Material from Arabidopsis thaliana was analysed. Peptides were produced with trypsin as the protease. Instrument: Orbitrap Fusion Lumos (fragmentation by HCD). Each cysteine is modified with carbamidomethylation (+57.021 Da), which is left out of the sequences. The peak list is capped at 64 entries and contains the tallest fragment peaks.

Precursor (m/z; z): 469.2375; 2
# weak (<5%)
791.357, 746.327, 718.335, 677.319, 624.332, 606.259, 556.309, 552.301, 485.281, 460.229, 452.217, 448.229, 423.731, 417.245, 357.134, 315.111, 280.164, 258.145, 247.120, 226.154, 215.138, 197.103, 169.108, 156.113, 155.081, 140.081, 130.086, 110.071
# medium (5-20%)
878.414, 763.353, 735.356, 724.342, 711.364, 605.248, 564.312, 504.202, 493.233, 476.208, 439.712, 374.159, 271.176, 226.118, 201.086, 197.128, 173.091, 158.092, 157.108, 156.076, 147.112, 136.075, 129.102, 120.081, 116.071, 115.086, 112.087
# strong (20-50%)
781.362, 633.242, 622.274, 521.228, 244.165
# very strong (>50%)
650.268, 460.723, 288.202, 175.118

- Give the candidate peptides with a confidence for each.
  RGCFEIR (99%)

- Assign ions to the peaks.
  R-NH3 immonium at 112.087; F immonium at 120.081; y1-H2O at 157.108; y1-NH3 at 158.092; y1 at 175.118; b2-NH3 at 197.103; y2-NH3 at 271.176; y2 at 288.202; b3-NH3 at 357.134; b3 at 374.159; y3 at 417.245; p-H2O²⁺ at 460.229; p-NH3²⁺ at 460.723; a4 at 493.233; b4-NH3 at 504.202; b4 at 521.228; y4 at 564.312; a5 at 622.274; b5-NH3 at 633.242; b5 at 650.268; y5 at 724.342; a6 at 735.356; b6-NH3 at 746.327; b6 at 763.353; y6 at 781.362

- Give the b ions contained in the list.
  b3, b4, b5 and b6.

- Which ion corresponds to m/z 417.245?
  What appears at m/z 417.245 is y3, namely the last 3 residues (EIR), charge 1+.

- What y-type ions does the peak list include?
  y1, y2, y3, y4, y5 and y6.